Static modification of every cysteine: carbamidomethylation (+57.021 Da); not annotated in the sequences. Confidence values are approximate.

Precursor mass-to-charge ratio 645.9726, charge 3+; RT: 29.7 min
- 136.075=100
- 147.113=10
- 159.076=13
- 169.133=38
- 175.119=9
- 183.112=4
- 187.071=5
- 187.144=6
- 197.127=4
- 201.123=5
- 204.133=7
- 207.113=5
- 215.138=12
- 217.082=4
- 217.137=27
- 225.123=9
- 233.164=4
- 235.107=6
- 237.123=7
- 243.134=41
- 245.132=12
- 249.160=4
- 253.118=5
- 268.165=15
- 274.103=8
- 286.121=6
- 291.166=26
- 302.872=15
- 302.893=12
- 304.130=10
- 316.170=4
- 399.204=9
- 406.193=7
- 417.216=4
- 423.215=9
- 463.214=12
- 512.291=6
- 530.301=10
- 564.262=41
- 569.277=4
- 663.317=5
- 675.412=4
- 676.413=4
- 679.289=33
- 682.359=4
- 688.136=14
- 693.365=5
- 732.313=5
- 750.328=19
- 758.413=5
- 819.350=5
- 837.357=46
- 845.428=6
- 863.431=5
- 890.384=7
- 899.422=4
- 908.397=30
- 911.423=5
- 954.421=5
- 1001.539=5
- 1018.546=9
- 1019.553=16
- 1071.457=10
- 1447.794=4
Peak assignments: 147.113 = y1 +K, 204.133 = y2 +G, 291.166 = y3 +S, 406.193 = y4 +D, 463.214 = y5 +G, 564.262 = y6 +T, 679.289 = y7 +D, 750.328 = y8 +A, 837.357 = y9 +S, 908.397 = y10 +A, 1071.457 = y11 +Y, 245.132 = b2 +LM, 316.170 = b3 +A, 417.216 = b4 +T, 530.301 = b5 +L, 732.313 = y8-H2O, 819.350 = y9-H2O, 890.384 = y10-H2O, 399.204 = b4-H2O, 512.291 = b5-H2O, 217.137 = a2, 159.076 = internal AS, 187.071 = internal AD, 187.144 = internal TL-CO, 197.127 = internal TL-H2O, 207.113 = internal FS-CO, 215.138 = internal TL, 217.082 = internal DT, 235.107 = internal FS, 274.103 = internal SAD, 286.121 = internal MAT-H2O, 304.130 = internal MAT, 136.075 = imm. Y
Best hit: LMATLFSTYASADTGDSGK
Confidence: 99%
Could also be: none close
Chemical formula: C83H130N20O31S | Mass error: +1.5 ppm | Intensity explained: 64% | Precursor neutral mass: 1934.896 Da

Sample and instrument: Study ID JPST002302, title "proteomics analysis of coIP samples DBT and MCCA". Organism(s): Mus musculus. Digestion protease: trypsin. Note that the data were acquired on Q Exactive with HCD fragmentation.